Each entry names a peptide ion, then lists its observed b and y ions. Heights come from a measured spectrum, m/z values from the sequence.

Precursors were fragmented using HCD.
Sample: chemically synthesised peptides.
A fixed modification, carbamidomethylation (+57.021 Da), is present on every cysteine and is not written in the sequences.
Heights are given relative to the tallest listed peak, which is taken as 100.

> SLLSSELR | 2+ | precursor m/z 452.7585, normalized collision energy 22
(175.1190 | 1.61) <y1>
(201.1234 | 70.02) <b2>
(288.2030 | 2.06) <y2>
(314.2074 | 14.95) <b3>
(352.7005 | 20.57) <y6(2+)>
(401.2395 | 3.38) <b4>
(409.2425 | 1.57) <y7(2+)>
(417.2456 | 2.66) <y3>
(504.2776 | 17.72) <y4>
(591.3097 | 74.46) <y5>
(704.3937 | 100.00) <y6>
(817.4778 | 0.57) <y7>

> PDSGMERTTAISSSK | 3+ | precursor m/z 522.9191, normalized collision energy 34
(147.1128 | 23.69) <y1>
(213.0870 | 24.95) <b2>
(234.1448 | 21.04) <y2>
(300.1190 | 2.51) <b3>
(321.1768 | 13.00) <y3>
(408.2089 | 20.07) <y4>
(475.7669 | 2.16) <y9(2+)>
(488.2137 | 1.72) <b9(2+)>
(521.2930 | 6.24) <y5>
(523.7322 | 8.80) <b10(2+)>
(540.2882 | 2.94) <y10(2+)>
(592.3301 | 2.08) <y6>
(605.8085 | 1.85) <y11(2+)>
(623.7902 | 1.94) <b12(2+)>
(634.3192 | 13.12) <y12(2+)>
(677.8352 | 75.78) <y13(2+)>
(735.3486 | 100.00) <y14(2+)>
(794.4254 | 1.60) <y8>
(1046.4572 | 5.91) <b10>

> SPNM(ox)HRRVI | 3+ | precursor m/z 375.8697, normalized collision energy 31
(132.1019 | 2.51) <y1>
(185.0921 | 8.01) <b2>
(231.1703 | 2.90) <y2>
(272.1899 | 4.75) <y4(2+)>
(340.7194 | 28.83) <y5(2+)>
(387.2714 | 6.76) <y3>
(414.2371 | 20.58) <y6(2+)>
(471.2585 | 100.00) <y7(2+)>
(519.7849 | 37.01) <y8(2+)>

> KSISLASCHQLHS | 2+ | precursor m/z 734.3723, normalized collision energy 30
(106.0499 | 9.47) <y1>
(216.1343 | 10.22) <b2>
(243.1088 | 68.26) <y2>
(329.2183 | 18.81) <b3>
(356.1928 | 15.69) <y3>
(416.2504 | 10.19) <b4>
(484.2514 | 15.92) <y4>
(492.7502 | 4.42) <b9(2+)>
(529.3344 | 18.14) <b5>
(556.7795 | 21.80) <b10(2+)>
(570.2667 | 13.70) <y10(2+)>
(600.3715 | 12.51) <b6>
(613.3215 | 23.83) <b11(2+)>
(621.3104 | 15.08) <y5>
(626.8088 | 21.78) <y11(2+)>
(670.3248 | 31.23) <y12(2+)>
(681.8510 | 100.00) <b12(2+)>
(781.3410 | 15.81) <y6>
(847.4342 | 8.13) <b8>
(868.3730 | 40.23) <y7>
(939.4101 | 55.57) <y8>
(984.4931 | 16.82) <b9>
(1052.4941 | 22.23) <y9>
(1112.5518 | 16.86) <b10>
(1139.5262 | 41.04) <y10>
(1225.6357 | 36.06) <b11>
(1252.6102 | 10.36) <y11>
(1339.6423 | 10.33) <y12>

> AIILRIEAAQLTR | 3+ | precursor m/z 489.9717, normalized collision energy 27
(175.1190 | 0.68) <y1>
(185.1284 | 7.15) <b2>
(259.1583 | 0.33) <y4(2+)>
(276.1666 | 1.18) <y2>
(284.2025 | 0.09) <b5(2+)>
(294.6768 | 0.34) <y5(2+)>
(298.2125 | 1.11) <b3>
(330.1954 | 0.09) <y6(2+)>
(389.2507 | 2.72) <y3>
(405.2658 | 0.28) <b7(2+)>
(440.7844 | 0.25) <b8(2+)>
(476.3029 | 0.09) <b9(2+)>
(517.3093 | 2.95) <y4>
(529.3093 | 2.75) <y9(2+)>
(567.3977 | 0.43) <b5>
(585.8513 | 20.26) <y10(2+)>
(588.3464 | 1.64) <y5>
(642.3933 | 100.00) <y11(2+)>
(647.3981 | 0.20) <b12(2+)>
(659.3835 | 2.43) <y6>
(680.4818 | 0.27) <b6>
(698.9354 | 1.99) <y12(2+)>
(788.4261 | 0.66) <y7>
(809.5244 | 0.74) <b7>
(880.5615 | 1.00) <b8>
(901.5101 | 0.64) <y8>
(951.5986 | 0.63) <b9>

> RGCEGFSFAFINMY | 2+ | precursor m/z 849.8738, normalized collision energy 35
(182.0812 | 14.66) <y1>
(214.1299 | 1.81) <b2>
(313.1216 | 22.34) <y2>
(374.1605 | 2.12) <b3>
(397.6661 | 5.97) <b7(2+)>
(427.1646 | 2.18) <y3>
(471.2003 | 4.20) <b8(2+)>
(503.2031 | 15.76) <b4>
(506.7189 | 5.78) <b9(2+)>
(560.2245 | 7.74) <b5>
(707.2930 | 15.59) <b6>
(794.3250 | 34.06) <b7>
(941.3934 | 41.53) <b8>
(1012.4305 | 100.00) <b9>
(1159.4989 | 82.08) <b10>
(1272.5830 | 7.18) <b11>
(1386.6260 | 15.09) <b12>

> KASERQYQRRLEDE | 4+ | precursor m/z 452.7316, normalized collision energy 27
(148.0604 | 3.06) <y1>
(200.1394 | 0.35) <b2>
(263.0874 | 1.52) <y2>
(286.6612 | 0.56) <b5(2+)>
(287.1714 | 0.22) <b3>
(383.2037 | 1.31) <b9(3+)>
(409.2118 | 0.16) <y6(2+)>
(416.2140 | 43.46) <b4>
(435.2375 | 0.50) <b10(3+)>
(464.9041 | 3.71) <y10(3+)>
(473.2411 | 1.49) <y7(2+)>
(507.9183 | 0.53) <y11(3+)>
(515.9464 | 0.86) <b12(3+)>
(536.9290 | 18.66) <y12(3+)>
(554.2886 | 3.05) <b13(3+)>
(554.7727 | 0.63) <y8(2+)>
(560.6080 | 100.00) <y13(3+)>
(618.8020 | 1.12) <y9(2+)>

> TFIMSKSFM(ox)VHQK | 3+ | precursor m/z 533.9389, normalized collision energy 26
(147.1128 | 6.84) <y1>
(249.1234 | 26.42) <b2>
(275.1714 | 2.22) <y2>
(362.2074 | 6.62) <b3>
(493.2479 | 2.66) <b4>
(510.7684 | 3.31) <y8(2+)>
(554.2844 | 16.32) <y9(2+)>
(619.8046 | 38.94) <y10(2+)>
(676.3467 | 100.00) <y11(2+)>
(749.8809 | 2.93) <y12(2+)>
(805.4025 | 2.03) <y6>
(892.4346 | 2.51) <y7>

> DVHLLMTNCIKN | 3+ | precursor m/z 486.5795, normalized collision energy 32
(133.0608 | 44.19) <y1>
(215.1026 | 2.01) <b2>
(233.1264 | 1.27) <b4(2+)>
(261.1557 | 54.20) <y2>
(267.6389 | 5.72) <y4(2+)>
(324.6603 | 2.56) <y5(2+)>
(352.1616 | 68.02) <b3>
(374.2398 | 21.70) <y3>
(375.1842 | 1.30) <y6(2+)>
(405.7126 | 2.23) <b7(2+)>
(462.7340 | 3.58) <b8(2+)>
(465.2456 | 100.00) <b4>
(497.2464 | 1.94) <y8(2+)>
(534.2704 | 28.52) <y4>
(542.7493 | 1.53) <b9(2+)>
(578.3297 | 93.31) <b5>
(648.3134 | 24.01) <y5>
(709.3702 | 25.88) <b6>
(749.3610 | 16.35) <y6>
(810.4178 | 4.47) <b7>
(924.4608 | 2.84) <b8>
(993.4856 | 2.87) <y8>
(1084.4915 | 1.60) <b9>

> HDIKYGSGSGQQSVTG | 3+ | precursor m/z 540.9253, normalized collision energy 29
(177.0870 | 100.00) <y2>
(253.0931 | 23.68) <b2>
(276.1554 | 3.90) <y3>
(366.1772 | 16.53) <b3>
(473.2249 | 10.01) <b9(2+)>
(494.2722 | 5.27) <b4>
(501.7356 | 13.02) <b10(2+)>
(565.7649 | 51.37) <b11(2+)>
(629.7942 | 47.14) <b12(2+)>
(657.3355 | 4.40) <b5>
(673.3102 | 55.91) <b13(2+)>
(722.8444 | 12.49) <b14(2+)>
(801.3890 | 3.59) <b7>
(858.4105 | 2.98) <b8>
(945.4424 | 2.15) <b9>
(1130.5225 | 7.35) <b11>

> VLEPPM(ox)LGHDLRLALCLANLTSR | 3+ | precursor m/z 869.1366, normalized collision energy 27
(175.1190 | 4.31) <y1>
(213.1598 | 100.00) <b2>
(342.2024 | 34.72) <b3>
(439.2551 | 6.77) <b4>
(590.3256 | 8.92) <y5>
(750.9376 | 86.39) <y13(2+)>
(808.4510 | 6.98) <y14(2+)>
(905.4913 | 18.56) <y16(2+)>
(934.4775 | 6.73) <y8>
(962.0333 | 9.03) <y17(2+)>
(1084.0774 | 18.91) <y19(2+)>
(1105.5347 | 9.68) <b10>
(1132.6038 | 58.60) <y20(2+)>
(1197.1250 | 21.19) <y21(2+)>

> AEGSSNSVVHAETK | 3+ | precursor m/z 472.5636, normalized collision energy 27
(147.1128 | 2.47) <y1>
(201.0870 | 30.93) <b2>
(248.1605 | 10.97) <y2>
(258.1085 | 2.35) <b3>
(293.1532 | 1.06) <y5(2+)>
(342.6874 | 1.65) <y6(2+)>
(345.1405 | 0.61) <b4>
(377.2031 | 2.10) <y3>
(392.2216 | 0.93) <y7(2+)>
(432.1725 | 0.13) <b5>
(435.7376 | 4.36) <y8(2+)>
(448.2402 | 6.32) <y4>
(492.7591 | 7.40) <y9(2+)>
(536.2751 | 15.60) <y10(2+)>
(579.7911 | 9.05) <y11(2+)>
(584.7651 | 0.33) <b12(2+)>
(585.2991 | 12.82) <y5>
(608.3018 | 100.00) <y12(2+)>
(633.2474 | 0.43) <b7>
(672.8231 | 8.51) <y13(2+)>
(684.3675 | 13.56) <y6>
(732.3159 | 0.32) <b8>
(783.4359 | 4.94) <y7>
(870.4680 | 5.74) <y8>
(968.4432 | 4.24) <b10>
(984.5109 | 2.36) <y9>
(1071.5430 | 1.17) <y10>

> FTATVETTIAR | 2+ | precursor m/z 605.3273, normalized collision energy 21
(175.1190 | 4.40) <y1>
(246.1561 | 9.93) <y2>
(249.1234 | 58.01) <b2>
(320.1605 | 7.37) <b3>
(359.2401 | 6.14) <y3>
(395.2269 | 3.71) <y7(2+)>
(421.2082 | 23.68) <b4>
(445.7507 | 3.27) <y8(2+)>
(460.2878 | 11.03) <y4>
(481.2693 | 20.89) <y9(2+)>
(520.2766 | 17.19) <b5>
(531.7931 | 8.33) <y10(2+)>
(561.3355 | 27.49) <y5>
(649.3192 | 7.95) <b6>
(690.3781 | 100.00) <y6>
(750.3668 | 2.25) <b7>
(789.4465 | 53.66) <y7>
(851.4146 | 1.97) <b8>
(890.4942 | 52.49) <y8>
(961.5313 | 92.97) <y9>
(964.4986 | 1.35) <b9>
(1062.5790 | 8.00) <y10>